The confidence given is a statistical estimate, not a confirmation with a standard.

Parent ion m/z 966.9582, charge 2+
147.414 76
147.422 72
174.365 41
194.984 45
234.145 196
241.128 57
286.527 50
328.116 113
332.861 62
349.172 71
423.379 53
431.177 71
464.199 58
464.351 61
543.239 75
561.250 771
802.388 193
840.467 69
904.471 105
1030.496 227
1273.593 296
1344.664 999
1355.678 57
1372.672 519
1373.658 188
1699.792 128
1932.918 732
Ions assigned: 234.15 [y_2+], 349.17 [y_3+], 464.20 [y_4+], 561.25 [y_5+], 802.39 [b_7+], 1030.50 [b_9+], 1273.59 [b_11+], 1372.67 [b_12+], 1699.79 [b_15+], 543.24 [y_5-H2O+], 241.13 [b_2-NH3+], 1344.66 [a_12+], 1932.92 [parent+], 328.12 [internal PDD]
Shortlist:
* TRPANFDVEWGVPDDSK - fairly confident, 90%
Mods: none | Molecular formula: C85H125N23O29 | Calculated monoisotopic mass: 1931.9014 Da | Explained intensity: 82% | Bonds covered: 7 of 16 | Species: Trichoplusia ni | Measured neutral mass: 1931.902 Da | Order not shown by the fragments: T1-D7, V8-E9, W10-G11, S16-K17

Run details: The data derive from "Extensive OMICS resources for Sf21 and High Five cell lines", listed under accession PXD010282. Organisms in this study: Spodoptera frugiperda and Trichoplusia ni. Experimental condition: strain: High Five; material: cells; extract: tryptic peptides, high pH reversed-phase prefractionated; method: MaxQuant Andromeda peak list, HCD FTMS. Digestion of the proteins employed trypsin. Note that fragments of known charge are reported as if singly charged.